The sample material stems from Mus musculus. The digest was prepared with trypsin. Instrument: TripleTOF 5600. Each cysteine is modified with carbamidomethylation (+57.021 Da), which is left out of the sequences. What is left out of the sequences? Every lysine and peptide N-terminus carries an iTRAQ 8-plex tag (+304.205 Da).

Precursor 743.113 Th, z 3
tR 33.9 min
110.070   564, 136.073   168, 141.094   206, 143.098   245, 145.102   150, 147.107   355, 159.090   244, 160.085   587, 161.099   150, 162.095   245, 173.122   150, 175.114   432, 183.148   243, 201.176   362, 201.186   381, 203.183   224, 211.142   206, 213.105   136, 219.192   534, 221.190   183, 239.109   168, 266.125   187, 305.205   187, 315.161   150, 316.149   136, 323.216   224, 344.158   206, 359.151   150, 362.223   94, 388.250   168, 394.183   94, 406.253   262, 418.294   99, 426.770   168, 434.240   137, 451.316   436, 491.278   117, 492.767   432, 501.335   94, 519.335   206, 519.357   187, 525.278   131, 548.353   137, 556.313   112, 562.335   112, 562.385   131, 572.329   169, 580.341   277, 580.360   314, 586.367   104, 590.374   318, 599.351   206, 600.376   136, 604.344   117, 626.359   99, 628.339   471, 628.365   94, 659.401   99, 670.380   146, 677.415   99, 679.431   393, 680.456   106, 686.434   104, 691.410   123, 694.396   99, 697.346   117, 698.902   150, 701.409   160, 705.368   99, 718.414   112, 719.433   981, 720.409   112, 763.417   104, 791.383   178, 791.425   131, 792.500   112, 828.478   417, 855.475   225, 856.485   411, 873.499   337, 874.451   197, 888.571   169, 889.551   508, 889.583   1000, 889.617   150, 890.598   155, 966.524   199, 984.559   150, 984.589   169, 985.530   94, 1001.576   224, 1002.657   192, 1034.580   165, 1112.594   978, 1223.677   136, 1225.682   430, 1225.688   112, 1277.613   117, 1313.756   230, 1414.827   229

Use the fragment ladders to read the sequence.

The precursor appears at m/z 743.113 with charge 3+; its neutral mass is 2226.317 Da.

Take water plus a proton (19.018) as the start and read the y series from the C-terminus:
y1 451.316: +432.298 = K(+304.21)
y2 580.360: +129.044 = E
y3 679.431: +99.071 = V
y4 792.500: +113.069 = L/I
y5 889.551: +97.051 = P
Spacing between the final y ion and MH+: 1337.77 = a gap of unknown composition

b series | from N-terminus | start H+ (1.007):
b1 406.253: +405.246 = T with the terminal +304.21
b2 519.335: +113.082 = L/I
b3 590.374: +71.039 = A
b4 719.433: +129.059 = E
b5 856.485: +137.052 = H
b6 984.559: +128.074 = Q

Given the precursor mass, the b ion at 984.559 and the y ion at 889.551 break bonds that are 354.22 apart: a gap of unknown composition

Result: TLAEHQ[gap 354.22]PLVEK, incomplete where a mass is shown. Any L could be I.

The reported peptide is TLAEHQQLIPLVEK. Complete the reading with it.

354.22 Da is QLI, whose residues add up to 354.227.
The peptide's calculated mass is 2226.320 Da.

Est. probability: 99%
Fragment annotation: immonium H 110.070, y4-NH3++ 388.250, int. HQQ 394.183, b1 406.253, y1 451.316, b6++ 492.767, b2-H2O 501.335, b2 519.335, a3 562.385, y2 580.360, b3 590.374, b8-H2O++ 604.344, y9-H2O++ 677.415, y3 679.431, y9++ 686.434, b4-H2O 701.409, b10++ 718.414, b4 719.433, y4 792.500, b5 856.485, y5 889.551, b6-H2O 966.524, b6 984.559, y6 1002.657, b7 1112.594, b8 1225.682